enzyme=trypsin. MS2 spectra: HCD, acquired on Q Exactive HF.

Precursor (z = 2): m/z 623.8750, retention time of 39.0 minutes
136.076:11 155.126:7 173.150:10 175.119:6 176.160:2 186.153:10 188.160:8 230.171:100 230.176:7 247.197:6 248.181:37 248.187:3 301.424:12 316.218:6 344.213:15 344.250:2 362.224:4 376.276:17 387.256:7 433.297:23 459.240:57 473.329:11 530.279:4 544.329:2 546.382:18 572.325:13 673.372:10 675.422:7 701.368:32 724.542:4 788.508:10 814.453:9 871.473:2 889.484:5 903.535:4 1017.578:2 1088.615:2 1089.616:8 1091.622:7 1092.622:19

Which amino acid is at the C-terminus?
Lysine, symbol K.

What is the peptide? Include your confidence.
{"(+229.16)-NDLELGK(+229.16)": "99%"}

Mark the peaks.
230.171 is tag ion | 459.240 is b(2) | 701.368 is b(4) | 433.297 is y(2) | 546.382 is y(3) | 376.276 is y(1) | 344.213 is b(1) | 572.325 is b(3) | 673.372 is a(4) | 788.508 is y(5) | 814.453 is b(5) | 675.422 is y(4) | 316.218 is a(1) | 903.535 is y(6) | 871.473 is b(6) | 544.329 is a(3)

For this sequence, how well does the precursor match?
Error +1.6 ppm vs. calculated m/z 623.8740.